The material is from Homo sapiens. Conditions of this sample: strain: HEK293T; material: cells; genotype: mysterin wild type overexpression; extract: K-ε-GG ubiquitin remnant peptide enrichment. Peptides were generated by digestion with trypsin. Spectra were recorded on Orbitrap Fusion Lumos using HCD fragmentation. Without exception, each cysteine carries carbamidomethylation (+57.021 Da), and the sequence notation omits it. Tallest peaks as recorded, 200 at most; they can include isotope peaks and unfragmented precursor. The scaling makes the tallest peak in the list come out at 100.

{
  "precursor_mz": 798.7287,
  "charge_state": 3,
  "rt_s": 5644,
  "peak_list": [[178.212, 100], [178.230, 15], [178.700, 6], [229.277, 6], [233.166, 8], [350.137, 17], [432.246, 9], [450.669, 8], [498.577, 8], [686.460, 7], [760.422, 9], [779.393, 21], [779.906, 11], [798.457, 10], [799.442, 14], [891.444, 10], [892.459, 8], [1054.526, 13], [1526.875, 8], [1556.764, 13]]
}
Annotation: 350.14 -> b3, 1556.76 -> y12, 1054.53 -> y9, 891.44 -> y8, 760.42 -> y7, 432.25 -> y4
Peptide call: FSDFLLDPYK[GG]YMTLNPSTK, 90%
Modifications: a diglycine remnant of ubiquitin on K10; Formula: C111H164N24O33S; Matched intensity: 24%; Bonds covered: 6 of 18; Protein: Tyrosine-protein kinase BAZ1B (BAZ1B, Q9UIG0); Location: 288-306; Species: Homo sapiens; Measured neutral mass: 2393.164 Da; Residues the ladder does not order: F1-D3, F4-D7, P8-K10, T13-N15, P16-K19